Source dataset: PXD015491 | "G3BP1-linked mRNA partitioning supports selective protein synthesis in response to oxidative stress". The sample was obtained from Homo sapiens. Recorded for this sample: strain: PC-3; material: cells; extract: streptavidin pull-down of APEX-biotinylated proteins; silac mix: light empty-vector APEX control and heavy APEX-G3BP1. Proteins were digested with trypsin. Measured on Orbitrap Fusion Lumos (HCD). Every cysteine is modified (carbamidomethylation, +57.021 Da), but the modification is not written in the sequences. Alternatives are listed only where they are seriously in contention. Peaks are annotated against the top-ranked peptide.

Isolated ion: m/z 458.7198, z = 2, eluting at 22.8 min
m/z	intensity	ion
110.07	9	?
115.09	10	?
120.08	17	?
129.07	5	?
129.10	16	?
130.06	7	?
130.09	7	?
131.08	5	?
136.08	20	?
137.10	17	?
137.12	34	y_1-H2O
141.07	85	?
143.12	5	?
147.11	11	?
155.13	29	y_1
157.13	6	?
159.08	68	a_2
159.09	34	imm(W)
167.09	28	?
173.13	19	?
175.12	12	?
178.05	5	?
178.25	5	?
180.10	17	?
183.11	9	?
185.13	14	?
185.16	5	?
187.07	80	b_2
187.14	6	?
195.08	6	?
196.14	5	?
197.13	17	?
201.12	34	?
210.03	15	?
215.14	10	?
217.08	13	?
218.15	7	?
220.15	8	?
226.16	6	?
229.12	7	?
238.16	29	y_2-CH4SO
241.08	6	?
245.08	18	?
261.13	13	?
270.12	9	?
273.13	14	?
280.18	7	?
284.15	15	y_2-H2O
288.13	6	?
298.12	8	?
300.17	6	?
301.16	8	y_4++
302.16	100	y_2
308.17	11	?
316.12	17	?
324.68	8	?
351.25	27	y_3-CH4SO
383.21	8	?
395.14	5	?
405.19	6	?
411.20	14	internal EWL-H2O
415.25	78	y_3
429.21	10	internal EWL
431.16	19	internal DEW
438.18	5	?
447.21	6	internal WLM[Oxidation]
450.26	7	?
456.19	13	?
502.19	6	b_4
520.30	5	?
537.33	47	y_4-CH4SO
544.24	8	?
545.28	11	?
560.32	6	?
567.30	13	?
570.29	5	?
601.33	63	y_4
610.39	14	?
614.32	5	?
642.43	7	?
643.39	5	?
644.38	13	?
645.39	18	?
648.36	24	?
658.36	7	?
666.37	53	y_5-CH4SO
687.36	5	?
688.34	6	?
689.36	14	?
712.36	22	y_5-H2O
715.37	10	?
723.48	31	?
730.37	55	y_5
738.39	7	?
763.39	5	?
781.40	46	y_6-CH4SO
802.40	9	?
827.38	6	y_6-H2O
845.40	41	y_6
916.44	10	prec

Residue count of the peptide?
7 residues.

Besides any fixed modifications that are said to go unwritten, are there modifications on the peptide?
Yes, specifically oxidation on M6 and a heavy SILAC label on K7.

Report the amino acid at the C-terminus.
K (lysine).

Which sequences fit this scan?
{"ADEWLM[Oxidation]K[Label:13C(6)15N(2)]": "99%"}

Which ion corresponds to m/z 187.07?
m/z 187.07 = b_2; the first 2 residues (AD), charge 1+.

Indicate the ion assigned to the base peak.
mz=302.16; ion=y_2; description=the last 2 residues (MK), charge 1+

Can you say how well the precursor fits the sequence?
Calculated m/z: 458.7199; error: -0.1 ppm.